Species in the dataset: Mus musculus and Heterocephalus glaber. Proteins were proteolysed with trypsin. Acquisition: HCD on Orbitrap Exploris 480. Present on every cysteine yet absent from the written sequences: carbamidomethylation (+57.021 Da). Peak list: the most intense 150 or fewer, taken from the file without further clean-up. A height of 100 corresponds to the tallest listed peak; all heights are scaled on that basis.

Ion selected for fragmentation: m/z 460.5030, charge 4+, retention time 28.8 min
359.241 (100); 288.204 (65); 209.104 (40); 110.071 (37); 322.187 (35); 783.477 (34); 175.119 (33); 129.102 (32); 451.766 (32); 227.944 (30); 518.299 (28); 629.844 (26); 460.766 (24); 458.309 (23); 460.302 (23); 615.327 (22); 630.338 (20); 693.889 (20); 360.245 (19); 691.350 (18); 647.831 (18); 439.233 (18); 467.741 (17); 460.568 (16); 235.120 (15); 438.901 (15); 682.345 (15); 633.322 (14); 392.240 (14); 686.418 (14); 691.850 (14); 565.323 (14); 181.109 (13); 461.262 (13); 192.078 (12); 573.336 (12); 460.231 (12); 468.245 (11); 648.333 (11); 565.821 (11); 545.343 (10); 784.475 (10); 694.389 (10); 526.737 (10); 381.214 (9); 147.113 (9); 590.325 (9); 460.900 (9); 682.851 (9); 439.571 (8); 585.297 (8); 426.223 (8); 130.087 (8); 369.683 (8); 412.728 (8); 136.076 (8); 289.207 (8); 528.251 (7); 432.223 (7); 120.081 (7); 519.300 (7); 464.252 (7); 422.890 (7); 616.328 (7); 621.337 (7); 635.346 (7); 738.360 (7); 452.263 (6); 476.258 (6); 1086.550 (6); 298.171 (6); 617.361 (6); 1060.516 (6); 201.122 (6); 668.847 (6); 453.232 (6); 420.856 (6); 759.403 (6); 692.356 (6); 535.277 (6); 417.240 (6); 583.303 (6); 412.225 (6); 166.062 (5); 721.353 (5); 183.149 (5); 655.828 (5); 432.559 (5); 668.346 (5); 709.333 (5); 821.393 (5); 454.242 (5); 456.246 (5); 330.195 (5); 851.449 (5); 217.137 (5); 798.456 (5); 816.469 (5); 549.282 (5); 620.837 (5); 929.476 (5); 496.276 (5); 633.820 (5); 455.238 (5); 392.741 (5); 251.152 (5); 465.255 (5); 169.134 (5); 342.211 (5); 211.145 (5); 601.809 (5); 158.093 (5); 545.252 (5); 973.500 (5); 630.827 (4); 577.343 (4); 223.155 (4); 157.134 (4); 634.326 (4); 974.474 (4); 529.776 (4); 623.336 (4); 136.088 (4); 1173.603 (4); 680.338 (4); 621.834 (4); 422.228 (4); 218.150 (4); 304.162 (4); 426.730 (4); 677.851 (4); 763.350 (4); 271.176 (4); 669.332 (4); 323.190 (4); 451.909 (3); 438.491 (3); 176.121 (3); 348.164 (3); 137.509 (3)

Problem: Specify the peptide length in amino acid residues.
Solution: Residues: 16.

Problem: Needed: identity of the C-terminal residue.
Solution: R (arginine).

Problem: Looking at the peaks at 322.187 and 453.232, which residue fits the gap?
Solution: Subtraction gives 131.045, which matches the residue mass of methionine (M) (131.040).

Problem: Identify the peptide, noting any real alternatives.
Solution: AHLMKEGRLEESVALR, 99%

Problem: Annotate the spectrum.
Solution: 175.119 y1; 288.204 y2; 359.241 y3; 458.309 y4; 545.343 y5; 565.323 y10++; 629.844 y11++; 693.889 y12++; 759.403 y13++; 209.104 b2; 322.187 b3; 453.232 b4; 583.303 b10++; 647.831 b11++; 432.223 b11+++; 691.350 b12++; 158.093 y1-NH3; 271.176 y2-NH3; 342.211 y3-NH3; 620.837 y11-H2O++; 621.337 y11-NH3++; 682.345 b12-H2O++; 181.109 a2; 456.246 precursor-NH3++++; 223.155 HL-CO internal; 251.152 HL internal; 110.071 immonium H; 176.121 y1 13C; 289.207 y2 13C; 323.190 b3 13C; 360.245 y3 13C; 432.559 b11+++ 13C; 565.821 y10++ 13C; 621.834 y11-NH3++ 13C; 648.333 b11++ 13C; 682.851 b12-H2O++ 13C; 691.850 b12++ 13C; 692.356 b12++ 13C2; 694.389 y12++ 13C

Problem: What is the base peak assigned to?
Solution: The ion y3 accounts for m/z 359.241: the last 3 residues (ALR), charge 1+.

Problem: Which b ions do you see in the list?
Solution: b2, b3, b4, b10, b11 and b12.